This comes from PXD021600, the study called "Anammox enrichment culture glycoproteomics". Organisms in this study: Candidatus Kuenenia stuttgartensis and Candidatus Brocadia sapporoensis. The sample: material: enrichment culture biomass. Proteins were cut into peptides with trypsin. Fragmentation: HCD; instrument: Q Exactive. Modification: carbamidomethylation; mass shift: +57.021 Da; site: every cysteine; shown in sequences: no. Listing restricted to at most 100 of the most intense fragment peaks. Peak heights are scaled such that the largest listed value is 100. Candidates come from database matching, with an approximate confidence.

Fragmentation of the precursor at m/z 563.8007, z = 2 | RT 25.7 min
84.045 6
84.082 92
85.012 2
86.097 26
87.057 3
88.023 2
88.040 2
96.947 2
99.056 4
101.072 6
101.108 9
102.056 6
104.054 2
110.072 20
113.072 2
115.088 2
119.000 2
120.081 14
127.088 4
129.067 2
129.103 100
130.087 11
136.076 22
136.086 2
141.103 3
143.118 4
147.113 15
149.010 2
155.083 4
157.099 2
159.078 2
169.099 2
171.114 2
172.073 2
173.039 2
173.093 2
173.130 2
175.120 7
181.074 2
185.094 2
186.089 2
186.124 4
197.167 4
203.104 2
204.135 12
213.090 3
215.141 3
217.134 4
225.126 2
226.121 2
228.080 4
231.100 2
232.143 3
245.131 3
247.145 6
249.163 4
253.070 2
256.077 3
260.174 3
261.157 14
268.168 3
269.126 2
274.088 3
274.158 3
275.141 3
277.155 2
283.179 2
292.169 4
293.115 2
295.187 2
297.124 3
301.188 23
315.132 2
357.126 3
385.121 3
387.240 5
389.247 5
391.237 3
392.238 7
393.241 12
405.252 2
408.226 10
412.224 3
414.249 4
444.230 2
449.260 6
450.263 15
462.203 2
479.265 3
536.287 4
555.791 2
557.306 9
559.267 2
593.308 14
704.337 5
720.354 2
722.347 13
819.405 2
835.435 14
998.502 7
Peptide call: KYIEGGAFGGK
How sure: near certain, 99%
Mods: none; Precursor error: +4.4 ppm; Share of listed intensity explained: 61%; Bonds covered: 10 of 10; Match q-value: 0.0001; Source protein: Putative K(+)-stimulated pyrophosphate-energized sodium pump (ppa, Q1PZR6); Position in protein: 732-742; Observed mass: 1125.587 Da; Residues the ladder does not order: none
Peak labels:
imm E-H2O	84.045
imm K-NH3	84.082
imm L/I	86.097
a1	101.108
imm E	102.056
imm F	120.081
y1-H2O	129.103
y1-NH3	130.087
imm Y	136.076
y1	147.113
GGA internal	186.089
y2-H2O	186.124
y2	204.135
y3	261.157
b2-H2O	274.158
b2-NH3	275.141
b2	292.169
EGGA internal	315.132
b3-H2O	387.240
b3	405.252
y4	408.226
y5	479.265
y6	536.287
y7	593.308
y8-H2O	704.337
y8	722.347
y9	835.435
y10	998.502